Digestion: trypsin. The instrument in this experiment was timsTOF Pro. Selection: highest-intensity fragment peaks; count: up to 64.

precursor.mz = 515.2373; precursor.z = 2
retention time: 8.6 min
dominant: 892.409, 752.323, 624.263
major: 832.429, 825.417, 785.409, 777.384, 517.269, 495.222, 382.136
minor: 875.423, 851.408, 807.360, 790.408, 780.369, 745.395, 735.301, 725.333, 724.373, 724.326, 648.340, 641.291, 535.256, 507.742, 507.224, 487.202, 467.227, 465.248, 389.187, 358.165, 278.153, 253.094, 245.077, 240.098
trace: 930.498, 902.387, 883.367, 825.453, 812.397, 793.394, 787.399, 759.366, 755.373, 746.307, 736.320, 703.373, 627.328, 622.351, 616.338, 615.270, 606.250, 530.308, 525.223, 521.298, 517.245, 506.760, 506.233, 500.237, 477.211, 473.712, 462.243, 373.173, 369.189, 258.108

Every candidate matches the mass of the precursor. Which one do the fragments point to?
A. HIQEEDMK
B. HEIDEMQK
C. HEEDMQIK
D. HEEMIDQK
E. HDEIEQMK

Candidate E, HDEIEQMK. The counts of b and y ions that match are 4 for A, 5 for B, 2 for C, 2 for D and 11 for E.

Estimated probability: 99%
Fragment assignments:
mz,ion
278.15,y2
535.26,y4
648.34,y5
777.38,y6
892.41,y7
253.09,b2
382.14,b3
495.22,b4
624.26,b5
752.32,b6
883.37,b7
517.25,y4-H2O
759.37,y6-H2O
477.21,b4-H2O
606.25,b5-H2O
735.30,b6-NH3
467.23,a4
724.33,a6
506.23,precursor-H2O^2
240.10,internal-EQ-H2O
245.08,internal-DE
258.11,internal-EQ
487.20,internal-DEIE
500.24,internal-EIEQ